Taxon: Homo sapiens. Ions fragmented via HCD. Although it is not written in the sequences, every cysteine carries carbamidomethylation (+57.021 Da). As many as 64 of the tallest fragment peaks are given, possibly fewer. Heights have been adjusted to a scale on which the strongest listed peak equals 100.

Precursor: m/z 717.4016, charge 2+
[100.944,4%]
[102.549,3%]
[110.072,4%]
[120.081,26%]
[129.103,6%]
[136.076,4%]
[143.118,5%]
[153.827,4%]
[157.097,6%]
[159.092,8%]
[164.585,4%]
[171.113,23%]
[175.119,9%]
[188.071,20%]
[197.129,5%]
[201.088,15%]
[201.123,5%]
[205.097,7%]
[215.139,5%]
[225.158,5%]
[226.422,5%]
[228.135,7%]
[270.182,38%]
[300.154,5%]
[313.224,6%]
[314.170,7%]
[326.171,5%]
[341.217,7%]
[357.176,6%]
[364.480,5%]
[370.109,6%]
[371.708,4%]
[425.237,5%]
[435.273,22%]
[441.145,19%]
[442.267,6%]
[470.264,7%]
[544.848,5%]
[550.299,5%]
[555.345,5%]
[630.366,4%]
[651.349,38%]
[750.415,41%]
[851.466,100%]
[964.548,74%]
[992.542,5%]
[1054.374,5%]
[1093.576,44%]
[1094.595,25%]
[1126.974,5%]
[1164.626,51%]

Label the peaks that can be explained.
  175.119 y1 +R
  435.273 y3 +LF
  550.299 y4 +D
  651.349 y5 +T
  750.415 y6 +V
  851.466 y7 +T
  964.548 y8 +L
  1164.626 y10 +AE
  171.113 b2 +LG
  270.182 b3 +V
  341.217 b4 +A
  470.264 b5 +E
  143.118 a2
  313.224 a4
  442.267 a5
  129.103 GV-CO internal
  157.097 GV internal
  197.129 LT-H2O internal
  201.088 AE internal
  201.123 TV internal
  215.139 LT internal
  228.135 GVA internal
  300.154 VAE internal
  314.170 AEL internal
  357.176 GVAE internal
  120.081 imm. F

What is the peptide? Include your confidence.
LGVAELTVTDLFR
Est. probability: 0.99
Alternatives: none

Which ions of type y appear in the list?
y1, y3, y4, y5, y6, y7, y8 and y10.

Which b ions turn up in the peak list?
b2, b3, b4 and b5.

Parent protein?
Lysophosphatidylcholine acyltransferase 1 (LPCAT1, Q8NF37), residues 449 to 461.

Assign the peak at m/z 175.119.
The peak at m/z 175.119 is y1: the last residue (R), charge 1+.